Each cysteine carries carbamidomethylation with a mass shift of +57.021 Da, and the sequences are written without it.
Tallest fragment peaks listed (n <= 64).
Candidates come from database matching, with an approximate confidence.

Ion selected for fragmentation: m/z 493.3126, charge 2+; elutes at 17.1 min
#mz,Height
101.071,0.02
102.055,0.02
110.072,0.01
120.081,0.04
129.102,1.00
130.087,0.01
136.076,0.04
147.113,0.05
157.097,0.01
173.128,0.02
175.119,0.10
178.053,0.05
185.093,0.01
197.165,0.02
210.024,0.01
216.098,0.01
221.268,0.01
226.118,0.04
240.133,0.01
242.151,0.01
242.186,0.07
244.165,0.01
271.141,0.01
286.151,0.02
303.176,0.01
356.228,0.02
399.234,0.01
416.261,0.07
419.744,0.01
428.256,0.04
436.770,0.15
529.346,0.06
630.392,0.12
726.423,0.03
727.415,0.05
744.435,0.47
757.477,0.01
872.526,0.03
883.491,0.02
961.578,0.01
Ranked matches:
  KLNTLLQR (98%)
Formula: C43H80N14O12; Calculated monoisotopic mass: 984.6080 Da; Cleavages seen: 6 of 7; Source protein: Heterogeneous nuclear ribonucleoprotein U (HNRNPU, Q00839); Location: 551-558; Taxon: Homo sapiens; Order taken from the database: K1-L2
Labelled peaks: 101.071: imm(Q); 175.119: y1; 242.186: b2; 286.151: y2-NH3; 303.176: y2; 356.228: b3; 399.234: y3-NH3; 416.261: y3; 529.346: y4; 630.392: y5; 726.423: y6-H2O; 727.415: y6-NH3; 744.435: y6

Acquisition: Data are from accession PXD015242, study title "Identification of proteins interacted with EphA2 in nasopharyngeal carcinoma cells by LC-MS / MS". The sample was obtained from Homo sapiens. Sample conditions: strain: 5-8F nasopharyngeal carcinoma cell line; material: cell lysate; health: nasopharyngeal carcinoma; extract: anti-EphA2 co-immunoprecipitate, SDS-PAGE in-gel tryptic digest. Peptides were generated by digestion with trypsin. How were the spectra acquired? On Q Exactive, using HCD.